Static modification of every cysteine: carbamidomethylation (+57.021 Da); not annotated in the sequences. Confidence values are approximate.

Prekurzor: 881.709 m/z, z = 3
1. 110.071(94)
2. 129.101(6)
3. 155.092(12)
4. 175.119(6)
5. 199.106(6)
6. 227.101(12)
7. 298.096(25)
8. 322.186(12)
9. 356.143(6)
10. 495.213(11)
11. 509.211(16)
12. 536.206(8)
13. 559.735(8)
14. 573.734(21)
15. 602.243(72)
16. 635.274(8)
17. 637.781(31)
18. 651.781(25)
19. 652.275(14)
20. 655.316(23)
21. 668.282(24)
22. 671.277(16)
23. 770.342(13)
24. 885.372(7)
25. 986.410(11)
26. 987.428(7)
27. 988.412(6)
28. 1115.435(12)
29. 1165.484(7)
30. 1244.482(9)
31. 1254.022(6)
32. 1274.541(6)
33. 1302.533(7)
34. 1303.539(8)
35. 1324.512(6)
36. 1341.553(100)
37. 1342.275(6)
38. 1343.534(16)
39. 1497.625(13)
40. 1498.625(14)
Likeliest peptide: HCQLEPDHEGVPEETDDFGEFR
Confidence: high, 99%
PTMs: only the fixed ones
Calculated mass: 2642.0980 Da
Cleavages seen: 13 of 21
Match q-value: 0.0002
Protein's organism: Homo sapiens
Residues whose order the peaks leave open: H1-C2, Q3-E5, P6-H8, F18-E20
Peak labels:
1. 110.071(94) = immonium H
2. 129.101(6) = none
3. 155.092(12) = none
4. 175.119(6) = y1
5. 199.106(6) = int(EP-CO)
6. 227.101(12) = int(EP)
7. 298.096(25) = b2
8. 322.186(12) = y2
9. 356.143(6) = int(PEE)
10. 495.213(11) = none
11. 509.211(16) = b8(2+)
12. 536.206(8) = int(PDHEG)
13. 559.735(8) = none
14. 573.734(21) = b9(2+)
15. 602.243(72) = b10(2+)
16. 635.274(8) = int(PDHEGV)
17. 637.781(31) = none
18. 651.781(25) = b11(2+)
19. 652.275(14) = none
20. 655.316(23) = y5
21. 668.282(24) = b5
22. 671.277(16) = y11(2+)
23. 770.342(13) = y6
24. 885.372(7) = y7
25. 986.410(11) = y8
26. 987.428(7) = none
27. 988.412(6) = y17(2+)
28. 1115.435(12) = none
29. 1165.484(7) = none
30. 1244.482(9) = y10
31. 1254.022(6) = none
32. 1274.541(6) = none
33. 1302.533(7) = b11
34. 1303.539(8) = b11 M+1
35. 1324.512(6) = y11-NH3
36. 1341.553(100) = y11
37. 1342.275(6) = none
38. 1343.534(16) = none
39. 1497.625(13) = y13
40. 1498.625(14) = y13 M+1

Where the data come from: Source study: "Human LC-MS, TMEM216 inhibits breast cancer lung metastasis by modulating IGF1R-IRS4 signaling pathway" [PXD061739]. Sampled organism(s): Homo sapiens. The study examines how TMEM216 restrains breast cancer lung metastasis through IGF1R-IRS4 signaling. To find TMEM216-associated proteins, Flag-tagged TMEM216 was expressed in 293FT cells, affinity-purified, and the eluate was resolved by SDS-PAGE and analyzed by mass spectrometry. Only a single run is deposited. Sample conditions: strain: 293FT; material: cells; genotype: Flag-TMEM216 expression; treatment: Flag pull-down, bait TMEM216; extract: anti-Flag affinity eluate, SDS-PAGE gel band. Protein cleavage by trypsin. Fragment spectra were generated by HCD and measured on Q Exactive.